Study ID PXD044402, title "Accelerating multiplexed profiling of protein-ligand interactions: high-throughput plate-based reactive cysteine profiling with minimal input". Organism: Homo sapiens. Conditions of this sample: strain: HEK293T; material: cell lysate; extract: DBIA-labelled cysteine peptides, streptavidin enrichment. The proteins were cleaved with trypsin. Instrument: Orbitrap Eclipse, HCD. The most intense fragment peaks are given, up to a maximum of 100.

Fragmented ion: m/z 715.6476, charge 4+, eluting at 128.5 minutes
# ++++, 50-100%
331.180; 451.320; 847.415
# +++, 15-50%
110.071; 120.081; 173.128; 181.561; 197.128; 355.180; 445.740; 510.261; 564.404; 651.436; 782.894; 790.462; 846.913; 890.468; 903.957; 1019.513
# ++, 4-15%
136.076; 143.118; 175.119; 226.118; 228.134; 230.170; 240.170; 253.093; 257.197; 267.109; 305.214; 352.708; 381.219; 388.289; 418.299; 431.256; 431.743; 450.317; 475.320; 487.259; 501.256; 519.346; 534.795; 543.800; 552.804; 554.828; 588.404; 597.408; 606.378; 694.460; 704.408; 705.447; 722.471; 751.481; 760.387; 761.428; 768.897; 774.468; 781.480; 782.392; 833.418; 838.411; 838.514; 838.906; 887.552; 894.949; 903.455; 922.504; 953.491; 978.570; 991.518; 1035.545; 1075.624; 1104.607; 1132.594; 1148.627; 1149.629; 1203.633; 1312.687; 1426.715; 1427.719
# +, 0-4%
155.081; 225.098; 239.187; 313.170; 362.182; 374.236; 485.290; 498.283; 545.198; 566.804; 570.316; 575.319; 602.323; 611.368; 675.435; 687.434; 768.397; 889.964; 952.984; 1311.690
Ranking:
1) (+304.21)-LGLSDMNLYDHELVFGVSLK(+304.21) at M+1 - very strong, 99%
Calculated monoisotopic mass: 2857.5545 Da | Explained intensity: 43% | Cleavages seen: 16 of 19 | Organism: Homo sapiens | Observed mass: 2858.561 Da (M+1 peak) | Stretches of unproven order: M6-N7, F15-V17
Fragment annotation:
mz,ion
451.320,y1
847.415,b12²⁺ M+1
120.081,immonium F
651.436,y3
846.913,b12²⁺
903.957,b13²⁺ M+1
564.404,y2
110.071,immonium H
790.462,b5
782.894,b11²⁺ M+1
418.299,b1
1427.719,b10 M+1
903.455,b13²⁺
1426.715,b10
136.076,immonium Y
305.214,cleaved tag
953.491,b14²⁺ M+1
782.392,b11²⁺
475.320,b2
1035.545,b7
588.404,b3
1149.629,b8 M+1
1148.627,b8
1312.687,b9 M+1
894.949,b13-NH3²⁺
675.435,b4
1311.690,b9
952.984,b14²⁺
545.198,internal-YDHE